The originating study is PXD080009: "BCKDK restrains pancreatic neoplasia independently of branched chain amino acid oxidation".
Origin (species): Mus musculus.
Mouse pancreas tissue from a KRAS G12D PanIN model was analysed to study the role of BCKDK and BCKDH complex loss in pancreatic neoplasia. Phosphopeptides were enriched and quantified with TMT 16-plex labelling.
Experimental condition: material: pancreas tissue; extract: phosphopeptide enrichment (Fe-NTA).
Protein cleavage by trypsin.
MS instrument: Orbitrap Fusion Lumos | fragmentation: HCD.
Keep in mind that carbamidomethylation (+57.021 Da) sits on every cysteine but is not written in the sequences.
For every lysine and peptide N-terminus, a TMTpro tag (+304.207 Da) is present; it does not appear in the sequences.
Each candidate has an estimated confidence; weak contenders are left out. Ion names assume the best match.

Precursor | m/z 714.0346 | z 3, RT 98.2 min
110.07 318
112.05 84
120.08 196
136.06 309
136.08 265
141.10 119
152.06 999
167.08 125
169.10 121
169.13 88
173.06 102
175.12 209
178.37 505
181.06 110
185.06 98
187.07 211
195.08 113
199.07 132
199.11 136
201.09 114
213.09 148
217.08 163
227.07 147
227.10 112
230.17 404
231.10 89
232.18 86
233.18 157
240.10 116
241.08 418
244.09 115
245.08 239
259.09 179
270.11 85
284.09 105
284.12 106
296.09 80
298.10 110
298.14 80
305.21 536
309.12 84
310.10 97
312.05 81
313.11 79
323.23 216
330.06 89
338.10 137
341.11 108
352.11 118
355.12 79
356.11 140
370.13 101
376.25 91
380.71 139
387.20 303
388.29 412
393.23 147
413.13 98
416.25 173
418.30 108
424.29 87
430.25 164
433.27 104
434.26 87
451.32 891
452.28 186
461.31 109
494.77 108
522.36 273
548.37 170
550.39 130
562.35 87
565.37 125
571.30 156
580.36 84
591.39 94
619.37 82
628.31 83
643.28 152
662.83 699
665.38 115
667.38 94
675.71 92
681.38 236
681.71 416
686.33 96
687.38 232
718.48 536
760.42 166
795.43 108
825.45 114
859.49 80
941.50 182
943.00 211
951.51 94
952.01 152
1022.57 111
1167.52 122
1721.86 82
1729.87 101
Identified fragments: 451.32 = y1 +K, 522.36 = y2 +A, 718.48 = y4 +PV, 452.28 = b1 +F, 565.37 = b2 +L, 825.45 = b4 +ME, 571.30 = b6 2+ +CR, 628.31 = b7 2+ +N, 662.83 = b8-H3PO4 2+, 424.29 = a1, 681.38 = prec-H3PO4 3+, 120.08 = immonium F, 305.21 = whole tag, 681.71 = prec-H3PO4 3+ M+1
Sequence: FLMECRNS(ph)PVAK, probability 0.99
Modified residues: phosphorylation on S8
Precursor error: -2.2 ppm
Matched intensity: 25%
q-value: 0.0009
Stretches of unproven order: M3-E4, C5-R6, P9-V10